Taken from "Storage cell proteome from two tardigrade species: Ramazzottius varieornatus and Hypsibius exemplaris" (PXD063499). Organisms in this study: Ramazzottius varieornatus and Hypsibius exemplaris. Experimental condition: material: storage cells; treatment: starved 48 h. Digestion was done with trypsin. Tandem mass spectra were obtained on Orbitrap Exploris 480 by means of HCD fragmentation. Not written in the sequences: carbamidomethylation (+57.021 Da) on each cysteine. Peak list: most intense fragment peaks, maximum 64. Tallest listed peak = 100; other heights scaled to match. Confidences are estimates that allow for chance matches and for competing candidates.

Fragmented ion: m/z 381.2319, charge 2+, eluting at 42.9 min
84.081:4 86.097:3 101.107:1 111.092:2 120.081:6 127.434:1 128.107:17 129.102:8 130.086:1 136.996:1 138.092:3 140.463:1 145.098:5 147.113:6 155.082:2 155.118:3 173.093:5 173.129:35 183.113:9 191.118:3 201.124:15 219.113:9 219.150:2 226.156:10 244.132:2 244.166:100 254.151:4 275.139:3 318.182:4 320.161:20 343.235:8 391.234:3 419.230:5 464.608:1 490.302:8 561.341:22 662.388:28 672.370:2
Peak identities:
y1 +K 147.113
y2 +P 244.166
y3 +V 343.235
y4 +F 490.302
y5 +A 561.341
y6 +T 662.388
b2 +VT 201.124
b4 +AF 419.230
y1-18 129.102
y1-17 130.086
y2-18 226.156
b2-18 183.113
b3-18 254.151
a2 173.129
a4 391.234
internal-TA-28 145.098
internal-TA-18 155.082
internal-TA 173.093
internal-AF-28 191.118
internal-AF 219.113
internal-AFV 318.182
internal-TAF 320.161
immonium K-17 84.081
immonium K 101.107
immonium F 120.081
Putative IDs:
1. VTAFVPK, probability 0.99
Molecular formula: C37H60N8O9
Theoretical neutral mass: 760.4483 Da
Precursor error: +1.2 ppm
Intensity explained: 88%
Cleavages seen: 6 of 6
Residues whose order the peaks leave open: none